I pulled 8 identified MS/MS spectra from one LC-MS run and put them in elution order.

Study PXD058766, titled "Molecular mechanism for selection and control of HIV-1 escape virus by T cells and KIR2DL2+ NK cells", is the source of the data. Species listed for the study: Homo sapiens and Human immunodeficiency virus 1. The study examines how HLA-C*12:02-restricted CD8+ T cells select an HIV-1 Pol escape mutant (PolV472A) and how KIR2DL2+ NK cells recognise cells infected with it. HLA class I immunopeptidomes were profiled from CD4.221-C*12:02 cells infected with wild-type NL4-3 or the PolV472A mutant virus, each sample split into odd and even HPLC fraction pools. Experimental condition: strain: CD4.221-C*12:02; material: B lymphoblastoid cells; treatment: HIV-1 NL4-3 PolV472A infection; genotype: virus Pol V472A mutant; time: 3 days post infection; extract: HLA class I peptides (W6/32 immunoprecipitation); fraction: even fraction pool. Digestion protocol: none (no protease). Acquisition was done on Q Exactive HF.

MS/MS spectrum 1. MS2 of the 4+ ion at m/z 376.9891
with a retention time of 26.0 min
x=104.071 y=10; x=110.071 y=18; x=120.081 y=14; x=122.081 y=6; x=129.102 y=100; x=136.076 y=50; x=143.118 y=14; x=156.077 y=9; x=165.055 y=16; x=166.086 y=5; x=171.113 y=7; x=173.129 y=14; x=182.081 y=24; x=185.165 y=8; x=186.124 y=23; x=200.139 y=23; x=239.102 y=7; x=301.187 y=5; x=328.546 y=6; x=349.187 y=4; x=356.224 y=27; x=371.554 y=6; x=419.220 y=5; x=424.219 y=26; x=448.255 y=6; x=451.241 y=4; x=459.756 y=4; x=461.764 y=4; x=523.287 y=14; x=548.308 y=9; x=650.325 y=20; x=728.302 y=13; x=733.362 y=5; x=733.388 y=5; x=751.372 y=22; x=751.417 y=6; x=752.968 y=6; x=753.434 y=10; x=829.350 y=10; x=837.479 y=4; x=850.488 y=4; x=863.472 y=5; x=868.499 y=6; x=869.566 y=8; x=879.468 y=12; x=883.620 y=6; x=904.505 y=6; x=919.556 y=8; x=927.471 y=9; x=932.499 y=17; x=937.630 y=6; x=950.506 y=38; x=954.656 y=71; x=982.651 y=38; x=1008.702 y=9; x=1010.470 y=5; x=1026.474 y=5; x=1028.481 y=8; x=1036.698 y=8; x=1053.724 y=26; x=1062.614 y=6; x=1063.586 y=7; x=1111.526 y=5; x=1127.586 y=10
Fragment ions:
239.102 → y2 +YG
424.219 → y4 +GK
523.287 → y5 +V
200.139 → b2 +AK
869.566 → b8
982.651 → b9 +I
349.187 → y3-H2O
954.656 → a9
752.968 → precursor++
136.076 → Imm-Y
Likeliest peptide: AKRTKKVGIVGKYG (0.90)

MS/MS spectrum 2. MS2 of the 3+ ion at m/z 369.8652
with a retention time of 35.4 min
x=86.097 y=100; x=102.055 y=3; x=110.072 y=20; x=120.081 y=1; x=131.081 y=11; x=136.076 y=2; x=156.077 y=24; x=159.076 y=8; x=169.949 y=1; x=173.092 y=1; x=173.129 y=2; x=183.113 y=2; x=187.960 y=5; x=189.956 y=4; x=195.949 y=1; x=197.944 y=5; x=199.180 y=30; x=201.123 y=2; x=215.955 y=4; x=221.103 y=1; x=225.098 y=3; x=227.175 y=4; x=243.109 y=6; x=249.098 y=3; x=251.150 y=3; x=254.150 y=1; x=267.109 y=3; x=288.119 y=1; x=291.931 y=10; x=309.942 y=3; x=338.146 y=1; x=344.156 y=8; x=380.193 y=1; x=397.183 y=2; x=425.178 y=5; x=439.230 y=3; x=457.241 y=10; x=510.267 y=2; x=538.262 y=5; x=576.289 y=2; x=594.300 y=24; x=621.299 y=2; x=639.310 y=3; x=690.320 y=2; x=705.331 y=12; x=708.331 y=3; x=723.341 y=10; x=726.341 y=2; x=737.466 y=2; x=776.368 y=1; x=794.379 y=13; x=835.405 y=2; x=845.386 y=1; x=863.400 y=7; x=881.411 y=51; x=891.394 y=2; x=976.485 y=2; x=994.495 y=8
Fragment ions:
156.077 → y1 +H
243.109 → y2 +S
344.156 → y3 +T
457.241 → y4 +L
594.300 → y5 +H
723.341 → y6 +E
794.379 → y7 +A
881.411 → y8 +S
994.495 → y9 +I
227.175 → b2 +II
225.098 → y2-H2O
439.230 → y4-H2O
576.289 → y5-H2O
705.331 → y6-H2O
776.368 → y7-H2O
863.400 → y8-H2O
976.485 → y9-H2O
199.180 → a2
131.081 → SA-CO internal
159.076 → SA internal
173.129 → IS-CO internal
183.113 → IS-H2O internal
201.123 → IS internal
249.098 → EH-H2O internal
251.150 → HL internal
267.109 → EH internal
288.119 → SAE internal
338.146 → AEH internal
380.193 → EHL internal
425.178 → SAEH internal
86.097 → Imm-L/I
102.055 → Imm-E
110.072 → Imm-H
Likeliest peptide: IISAEHLTSH (0.99)

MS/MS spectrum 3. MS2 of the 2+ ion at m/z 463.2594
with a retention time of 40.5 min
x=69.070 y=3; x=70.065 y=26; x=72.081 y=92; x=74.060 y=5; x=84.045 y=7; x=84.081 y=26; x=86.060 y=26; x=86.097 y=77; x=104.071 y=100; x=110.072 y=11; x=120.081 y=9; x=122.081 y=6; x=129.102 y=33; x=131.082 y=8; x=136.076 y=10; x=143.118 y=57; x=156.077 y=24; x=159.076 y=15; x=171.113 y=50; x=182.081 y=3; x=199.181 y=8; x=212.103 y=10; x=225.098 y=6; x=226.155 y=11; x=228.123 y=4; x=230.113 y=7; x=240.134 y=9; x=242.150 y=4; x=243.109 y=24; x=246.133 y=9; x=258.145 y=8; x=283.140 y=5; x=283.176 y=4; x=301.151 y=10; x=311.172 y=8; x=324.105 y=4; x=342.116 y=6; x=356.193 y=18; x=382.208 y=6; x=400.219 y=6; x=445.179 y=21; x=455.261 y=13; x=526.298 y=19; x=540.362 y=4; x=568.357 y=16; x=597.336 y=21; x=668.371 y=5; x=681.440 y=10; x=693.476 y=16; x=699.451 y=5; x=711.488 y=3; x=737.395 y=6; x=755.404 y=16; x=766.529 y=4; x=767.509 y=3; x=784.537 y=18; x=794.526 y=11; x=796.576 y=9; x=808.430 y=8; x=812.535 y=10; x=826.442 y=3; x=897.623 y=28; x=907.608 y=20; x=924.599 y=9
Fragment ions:
156.077 → y1 +H
243.109 → y2 +S
356.193 → y3 +L
455.261 → y4 +V
526.298 → y5 +A
597.336 → y6 +A
668.371 → y7 +A
755.404 → y8 +S
826.442 → y9 +A
171.113 → b2 +VA
258.145 → b3 +S
400.219 → b5 +AA
225.098 → y2-H2O
737.395 → y8-H2O
808.430 → y9-H2O
240.134 → b3-H2O
311.172 → b4-H2O
382.208 → b5-H2O
143.118 → a2
131.082 → AS-CO internal
159.076 → AS internal
212.103 → ASA-H2O internal
230.113 → ASA internal
242.150 → AAV internal
301.151 → ASAA internal
72.081 → Imm-V
86.097 → Imm-L/I
110.072 → Imm-H
Likeliest peptide: VASAAAVLSH (0.99)

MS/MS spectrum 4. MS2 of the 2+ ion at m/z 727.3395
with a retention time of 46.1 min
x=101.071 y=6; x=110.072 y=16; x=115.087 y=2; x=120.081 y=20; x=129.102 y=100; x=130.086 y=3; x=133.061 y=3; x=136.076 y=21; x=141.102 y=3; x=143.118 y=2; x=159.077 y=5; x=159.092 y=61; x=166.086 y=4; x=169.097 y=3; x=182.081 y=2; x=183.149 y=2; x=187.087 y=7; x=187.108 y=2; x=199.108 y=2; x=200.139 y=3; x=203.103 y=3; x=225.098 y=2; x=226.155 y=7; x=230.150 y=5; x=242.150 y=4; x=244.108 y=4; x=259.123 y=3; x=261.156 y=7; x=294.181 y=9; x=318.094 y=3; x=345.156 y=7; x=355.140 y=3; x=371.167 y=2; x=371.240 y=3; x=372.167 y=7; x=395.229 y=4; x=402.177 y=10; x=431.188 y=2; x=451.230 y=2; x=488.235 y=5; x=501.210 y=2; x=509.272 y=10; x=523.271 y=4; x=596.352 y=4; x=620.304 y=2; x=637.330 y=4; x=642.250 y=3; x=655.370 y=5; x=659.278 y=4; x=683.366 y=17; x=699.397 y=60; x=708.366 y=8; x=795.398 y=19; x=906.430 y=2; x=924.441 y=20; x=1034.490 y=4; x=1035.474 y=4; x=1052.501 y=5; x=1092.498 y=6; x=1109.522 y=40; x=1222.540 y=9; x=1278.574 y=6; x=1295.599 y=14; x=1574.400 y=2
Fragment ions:
166.086 → y1 +F
294.181 → y2 +K
395.229 → y3 +T
509.272 → y4 +N
637.330 → y5 +Q
708.366 → y6 +A
795.398 → y7 +S
924.441 → y8 +E
1052.501 → y9 +Q
1109.522 → y10 +G
1295.599 → y11 +W
159.077 → b2 +SA
345.156 → b3 +W
402.177 → b4 +G
659.278 → b6 +QE
620.304 → y5-NH3
906.430 → y8-H2O
1034.490 → y9-H2O
1035.474 → y9-NH3
1092.498 → y10-NH3
1278.574 → y11-NH3
642.250 → b6-NH3
230.150 → TK internal
244.108 → WG internal
372.167 → WGQ internal
501.210 → WGQE internal
101.071 → Imm-Q
120.081 → Imm-F
159.092 → Imm-W
Likeliest peptide: SAWGQESAQNTKF (0.99)

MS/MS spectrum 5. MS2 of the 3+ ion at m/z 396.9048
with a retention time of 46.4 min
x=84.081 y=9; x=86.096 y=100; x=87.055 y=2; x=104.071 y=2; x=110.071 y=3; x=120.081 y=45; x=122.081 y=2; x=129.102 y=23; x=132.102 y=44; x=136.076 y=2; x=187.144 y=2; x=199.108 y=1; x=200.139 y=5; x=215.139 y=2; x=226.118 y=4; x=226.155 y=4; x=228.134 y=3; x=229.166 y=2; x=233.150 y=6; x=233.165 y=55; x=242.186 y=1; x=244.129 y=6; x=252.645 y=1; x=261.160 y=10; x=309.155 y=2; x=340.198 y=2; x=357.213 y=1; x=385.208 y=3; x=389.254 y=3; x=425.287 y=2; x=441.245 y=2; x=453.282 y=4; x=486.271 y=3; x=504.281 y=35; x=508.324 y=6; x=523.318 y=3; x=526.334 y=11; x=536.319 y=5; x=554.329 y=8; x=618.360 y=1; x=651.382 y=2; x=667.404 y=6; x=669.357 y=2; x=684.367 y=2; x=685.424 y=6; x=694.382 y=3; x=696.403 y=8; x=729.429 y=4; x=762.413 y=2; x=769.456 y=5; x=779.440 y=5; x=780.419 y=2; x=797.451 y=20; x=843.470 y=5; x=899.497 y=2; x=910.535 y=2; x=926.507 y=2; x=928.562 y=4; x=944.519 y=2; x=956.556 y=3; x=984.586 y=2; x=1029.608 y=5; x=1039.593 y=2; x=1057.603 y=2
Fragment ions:
132.102 → y1 +L
233.150 → y2 +T
685.424 → y6
261.160 → b2 +FI
389.254 → b3 +K
504.281 → b4 +D
252.645 → b4++
729.429 → b6 +PK
843.470 → b7 +N
956.556 → b8 +L
1057.603 → b9 +T
215.139 → y2-H2O
910.535 → y8-H2O
486.271 → b4-H2O
244.129 → b4-NH3++
1039.593 → b9-H2O
233.165 → a2
928.562 → a8
1029.608 → a9
200.139 → NL-CO internal
226.155 → PK internal
228.134 → NL internal
242.186 → IK internal
340.198 → PKN internal
357.213 → IKD internal
453.282 → PKNL internal
554.329 → PKNLT internal
84.081 → Imm-K-NH3
86.096 → Imm-L/I
87.055 → Imm-N
120.081 → Imm-F
Likeliest peptide: FIKDPKNLTL (0.99)

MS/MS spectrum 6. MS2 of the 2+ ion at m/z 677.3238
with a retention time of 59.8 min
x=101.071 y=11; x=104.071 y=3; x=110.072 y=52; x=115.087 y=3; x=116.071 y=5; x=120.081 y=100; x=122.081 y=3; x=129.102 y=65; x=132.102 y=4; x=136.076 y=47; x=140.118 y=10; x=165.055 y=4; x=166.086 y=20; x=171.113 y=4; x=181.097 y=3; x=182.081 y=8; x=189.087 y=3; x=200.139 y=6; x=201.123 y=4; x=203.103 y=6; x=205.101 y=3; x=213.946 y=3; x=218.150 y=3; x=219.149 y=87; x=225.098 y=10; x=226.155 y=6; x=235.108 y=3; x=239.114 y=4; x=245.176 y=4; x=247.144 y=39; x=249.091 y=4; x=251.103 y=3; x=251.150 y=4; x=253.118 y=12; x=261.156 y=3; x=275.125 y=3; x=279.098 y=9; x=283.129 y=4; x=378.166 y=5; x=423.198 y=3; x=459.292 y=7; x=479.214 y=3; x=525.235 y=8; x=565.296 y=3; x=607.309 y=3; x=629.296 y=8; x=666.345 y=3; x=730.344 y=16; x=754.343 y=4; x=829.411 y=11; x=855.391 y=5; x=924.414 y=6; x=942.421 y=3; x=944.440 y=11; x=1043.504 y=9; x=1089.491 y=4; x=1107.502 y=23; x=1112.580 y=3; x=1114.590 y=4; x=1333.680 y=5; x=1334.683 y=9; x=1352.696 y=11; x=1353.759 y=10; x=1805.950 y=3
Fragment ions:
166.086 → y1 +F
253.118 → y2 +S
629.296 → y5 +KM(ox)T
730.344 → y6 +T
829.411 → y7 +V
944.440 → y8 +D
1107.502 → y9 +Y
247.144 → b2 +FV
525.235 → b4 +YD
235.108 → y2-H2O
565.296 → y5-CH4SO
666.345 → y6-CH4SO
1043.504 → y9-CH4SO
1089.491 → y9-H2O
219.149 → a2
189.087 → TS internal
201.123 → VT internal
249.091 → M(ox)T internal
251.103 → YD-CO internal
279.098 → YD internal
378.166 → VYD internal
479.214 → YDVT internal
120.081 → Imm-F
136.076 → Imm-Y
Likeliest peptide: FVYDVTKM(ox)TSF (0.99)

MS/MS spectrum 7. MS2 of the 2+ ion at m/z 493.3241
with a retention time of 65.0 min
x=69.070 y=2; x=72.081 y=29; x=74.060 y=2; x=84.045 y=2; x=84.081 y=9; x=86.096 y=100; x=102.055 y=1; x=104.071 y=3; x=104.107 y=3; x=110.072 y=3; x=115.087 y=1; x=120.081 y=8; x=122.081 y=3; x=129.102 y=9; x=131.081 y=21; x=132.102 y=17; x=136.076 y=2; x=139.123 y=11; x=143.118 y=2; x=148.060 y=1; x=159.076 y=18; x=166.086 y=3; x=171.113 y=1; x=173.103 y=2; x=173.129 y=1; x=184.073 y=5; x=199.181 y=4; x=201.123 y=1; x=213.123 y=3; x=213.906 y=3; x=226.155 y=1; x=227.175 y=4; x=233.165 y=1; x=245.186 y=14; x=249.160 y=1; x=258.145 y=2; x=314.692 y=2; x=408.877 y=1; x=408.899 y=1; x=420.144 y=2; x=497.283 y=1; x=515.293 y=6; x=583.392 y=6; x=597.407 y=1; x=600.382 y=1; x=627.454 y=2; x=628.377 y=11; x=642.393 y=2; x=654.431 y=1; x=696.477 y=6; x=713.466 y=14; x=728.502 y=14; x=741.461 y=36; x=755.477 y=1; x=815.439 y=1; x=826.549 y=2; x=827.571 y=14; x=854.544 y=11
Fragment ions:
132.102 → y1 +L
245.186 → y2 +I
627.454 → y5 +RLL
728.502 → y6 +T
827.571 → y7 +V
159.076 → b2 +SA
258.145 → b3 +V
515.293 → b5 +TR
628.377 → b6 +L
314.692 → b6++
741.461 → b7 +L
854.544 → b8 +I
227.175 → y2-H2O
497.283 → b5-H2O
131.081 → a2
600.382 → a6
713.466 → a7
826.549 → a8
143.118 → AV-CO internal
171.113 → AV internal
173.129 → VT-CO internal
201.123 → VT internal
72.081 → Imm-V
74.060 → Imm-T
86.096 → Imm-L/I
Likeliest peptide: SAVTRLLIL (0.99)

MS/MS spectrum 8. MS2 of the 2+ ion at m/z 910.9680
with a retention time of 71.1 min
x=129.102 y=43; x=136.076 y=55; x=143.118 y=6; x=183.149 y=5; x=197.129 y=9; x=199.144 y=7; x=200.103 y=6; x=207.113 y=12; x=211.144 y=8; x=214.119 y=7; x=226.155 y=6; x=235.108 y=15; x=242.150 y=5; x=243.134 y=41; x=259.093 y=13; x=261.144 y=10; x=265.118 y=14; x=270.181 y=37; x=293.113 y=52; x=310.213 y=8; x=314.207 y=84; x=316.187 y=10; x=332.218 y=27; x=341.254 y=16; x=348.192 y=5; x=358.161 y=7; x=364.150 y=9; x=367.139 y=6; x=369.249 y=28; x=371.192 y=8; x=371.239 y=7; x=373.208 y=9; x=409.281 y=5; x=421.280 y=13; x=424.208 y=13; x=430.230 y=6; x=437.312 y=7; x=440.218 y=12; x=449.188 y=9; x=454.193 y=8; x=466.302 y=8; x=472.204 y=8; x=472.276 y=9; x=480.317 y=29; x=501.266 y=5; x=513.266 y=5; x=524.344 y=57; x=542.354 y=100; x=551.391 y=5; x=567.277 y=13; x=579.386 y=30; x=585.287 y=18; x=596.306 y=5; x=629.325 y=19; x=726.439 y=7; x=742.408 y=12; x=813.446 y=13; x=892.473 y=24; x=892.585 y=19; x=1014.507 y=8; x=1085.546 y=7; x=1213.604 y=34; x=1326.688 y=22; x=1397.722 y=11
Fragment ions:
261.144 → y2 +EL
424.208 → y3 +Y
259.093 → b2 +EE
358.161 → b3 +V
472.204 → b4 +N
585.287 → b5 +I
1014.507 → b9
1085.546 → b10 +A
1213.604 → b11 +Q
1326.688 → b12 +L
1397.722 → b13 +A
243.134 → y2-H2O
454.193 → b4-H2O
567.277 → b5-H2O
348.192 → LAY internal
364.150 → AYE internal
430.230 → KTAE internal
136.076 → Imm-Y
Likeliest peptide: EEVNIKTAEAQLAYEL (0.99)